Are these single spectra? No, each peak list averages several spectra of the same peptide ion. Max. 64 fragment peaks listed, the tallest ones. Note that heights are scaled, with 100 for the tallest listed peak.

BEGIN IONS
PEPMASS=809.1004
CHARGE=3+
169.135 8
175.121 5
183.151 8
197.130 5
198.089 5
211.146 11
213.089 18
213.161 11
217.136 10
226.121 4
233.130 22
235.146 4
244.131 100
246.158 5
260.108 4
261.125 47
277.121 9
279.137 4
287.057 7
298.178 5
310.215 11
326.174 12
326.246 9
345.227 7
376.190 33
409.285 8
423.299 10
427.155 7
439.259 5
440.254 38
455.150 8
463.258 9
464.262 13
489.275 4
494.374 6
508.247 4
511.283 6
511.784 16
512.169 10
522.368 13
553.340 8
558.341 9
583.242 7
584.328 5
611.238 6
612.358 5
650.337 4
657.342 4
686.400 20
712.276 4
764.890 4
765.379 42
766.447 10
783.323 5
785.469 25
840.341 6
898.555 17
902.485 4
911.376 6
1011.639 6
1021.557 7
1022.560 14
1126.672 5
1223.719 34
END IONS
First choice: EAKC(+57.02)VGVTAGASAPDILVQNVVAR [90%]
PTMs: carbamidomethylation on C4; Monoisotopic mass: 2424.2795 Da; Backbone bonds with an ion: 10 of 23; Order not shown by the fragments: E1-A13, N20-V21
Peak identities: 175.121: y1, 246.158: y2, 345.227: y3, 558.341: y5, 612.358: y11^2+, 686.400: y6, 785.469: y7, 898.555: y8, 1011.639: y9, 1126.672: y10, 1223.719: y11

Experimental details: The sample was sourced from Escherichia coli. Method used for fragmentation: HCD.